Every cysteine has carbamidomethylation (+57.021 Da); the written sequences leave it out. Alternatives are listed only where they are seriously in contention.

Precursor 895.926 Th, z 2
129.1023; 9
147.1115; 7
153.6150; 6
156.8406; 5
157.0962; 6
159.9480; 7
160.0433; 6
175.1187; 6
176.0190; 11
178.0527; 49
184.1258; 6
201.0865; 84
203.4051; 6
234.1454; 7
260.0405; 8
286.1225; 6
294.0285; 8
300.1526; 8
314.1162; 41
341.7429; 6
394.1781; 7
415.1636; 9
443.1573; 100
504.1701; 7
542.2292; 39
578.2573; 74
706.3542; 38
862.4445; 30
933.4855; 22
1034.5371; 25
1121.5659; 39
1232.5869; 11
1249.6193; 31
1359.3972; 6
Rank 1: [-17.0265]-QMAEVQSTAGVKPSCSK (confidence 0.99)
Mods: cyclisation to pyroglutamate on the N-terminus
Chemical formula: C73H123N21O27S2
Bond coverage: 12 of 16
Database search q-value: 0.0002
From protein: Neurexin-1 (NRXN1, Q9ULB1)
Protein positions: 658-674
Order not fixed by the main ion series: Q1-A3, G10-V11, P13-S14
Fragment matches: 129.1023 = y1-H2O; 147.1115 = y1; 157.0962 = internal GV; 201.0865 = internal AE; 234.1454 = y2; 286.1225 = a3; 300.1526 = internal AEV; 314.1162 = b3; 394.1781 = y3; 415.1636 = a4; 443.1573 = b4; 542.2292 = b5; 578.2573 = y5; 706.3542 = y6; 862.4445 = y8; 933.4855 = y9; 1034.5371 = y10; 1121.5659 = y11; 1232.5869 = y12-NH3; 1249.6193 = y12

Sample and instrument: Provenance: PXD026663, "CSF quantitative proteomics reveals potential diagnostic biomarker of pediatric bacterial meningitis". Taxon: Homo sapiens. Recorded for this sample: material: cerebrospinal fluid. The protease used was trypsin. Acquisition instrument: Q Exactive. Charge deconvolution was applied to those fragments whose charge was readable.